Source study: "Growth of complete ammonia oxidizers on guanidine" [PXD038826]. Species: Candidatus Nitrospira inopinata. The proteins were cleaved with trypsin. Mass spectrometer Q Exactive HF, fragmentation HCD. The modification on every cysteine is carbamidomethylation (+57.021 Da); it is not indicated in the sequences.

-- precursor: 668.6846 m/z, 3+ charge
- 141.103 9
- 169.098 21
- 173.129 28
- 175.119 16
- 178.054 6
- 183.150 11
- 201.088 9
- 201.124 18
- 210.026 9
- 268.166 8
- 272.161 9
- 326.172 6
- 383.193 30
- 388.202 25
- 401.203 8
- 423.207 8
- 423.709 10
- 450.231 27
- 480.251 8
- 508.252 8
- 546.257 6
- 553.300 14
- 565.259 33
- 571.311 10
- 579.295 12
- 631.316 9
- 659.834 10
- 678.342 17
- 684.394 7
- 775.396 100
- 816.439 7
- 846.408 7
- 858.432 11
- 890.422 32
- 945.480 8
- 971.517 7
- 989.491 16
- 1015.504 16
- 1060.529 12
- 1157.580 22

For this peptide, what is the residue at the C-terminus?
The residue is arginine (R).

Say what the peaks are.
775.40 y(7), 565.26 y(5), 890.42 y(8), 383.19 b(4)-H2O, 173.13 a(2), 450.23 y(4), 388.20 y(7)++, 1157.58 y(11), 169.10 internal PA, 201.12 b(2), 678.34 y(6), 989.49 y(9), 175.12 y(1), 553.30 b(6)-H2O, 579.30 y(11)++, 1060.53 y(10), 858.43 y(16)-NH3++, 571.31 b(6), 141.10 internal PA-CO, 272.16 b(3), 201.09 internal AE, 401.20 b(4), 268.17 internal PAV, 684.39 b(7), 326.17 internal DPL

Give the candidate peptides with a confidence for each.
SLAELGIYPAVDPLDSTSR
Assignment confidence: near certain

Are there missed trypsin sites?
It has none.